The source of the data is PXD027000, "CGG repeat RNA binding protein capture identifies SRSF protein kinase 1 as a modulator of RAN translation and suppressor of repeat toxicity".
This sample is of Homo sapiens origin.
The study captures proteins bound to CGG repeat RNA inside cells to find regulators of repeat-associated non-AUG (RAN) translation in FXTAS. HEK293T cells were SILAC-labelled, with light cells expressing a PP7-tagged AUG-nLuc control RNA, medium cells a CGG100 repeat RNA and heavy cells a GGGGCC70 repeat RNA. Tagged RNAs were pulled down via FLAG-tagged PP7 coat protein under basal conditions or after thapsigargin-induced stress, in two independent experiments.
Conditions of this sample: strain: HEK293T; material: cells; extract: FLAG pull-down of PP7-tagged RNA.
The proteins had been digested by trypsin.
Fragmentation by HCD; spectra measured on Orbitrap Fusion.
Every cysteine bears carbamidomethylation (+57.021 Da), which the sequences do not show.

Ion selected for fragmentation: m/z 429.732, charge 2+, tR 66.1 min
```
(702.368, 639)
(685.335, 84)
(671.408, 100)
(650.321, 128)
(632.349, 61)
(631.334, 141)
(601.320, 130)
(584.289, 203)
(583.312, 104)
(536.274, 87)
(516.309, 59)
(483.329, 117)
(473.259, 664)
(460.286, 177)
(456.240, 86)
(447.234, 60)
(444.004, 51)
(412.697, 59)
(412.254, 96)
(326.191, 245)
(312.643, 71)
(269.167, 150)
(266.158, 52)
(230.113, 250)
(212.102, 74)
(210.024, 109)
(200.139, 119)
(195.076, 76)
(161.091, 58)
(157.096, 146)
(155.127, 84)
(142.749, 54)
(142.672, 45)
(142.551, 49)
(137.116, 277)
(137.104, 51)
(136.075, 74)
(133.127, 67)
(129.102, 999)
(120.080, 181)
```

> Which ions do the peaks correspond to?
155.127 y1 | 269.167 y2 | 326.191 y3 | 473.259 y4 | 601.320 y5 | 702.368 y6 | 157.096 b2 | 137.116 y1-H2O | 456.240 y4-NH3 | 584.289 y5-NH3 | 685.335 y6-NH3 | 129.102 a2 | 212.102 TQ-H2O internal | 230.113 TQ internal | 120.080 F immonium

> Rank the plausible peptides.
GVTQFGNK(+8.01)
Certainty: 99%

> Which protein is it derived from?
Cleavage and polyadenylation specificity factor subunit 5 (NUDT21, O43809), residues 16 to 23.

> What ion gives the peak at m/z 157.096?
That's b2 at m/z 157.096, in other words the first 2 residues (GV), charge 1+.

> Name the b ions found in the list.
b2.

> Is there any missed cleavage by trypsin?
None were missed.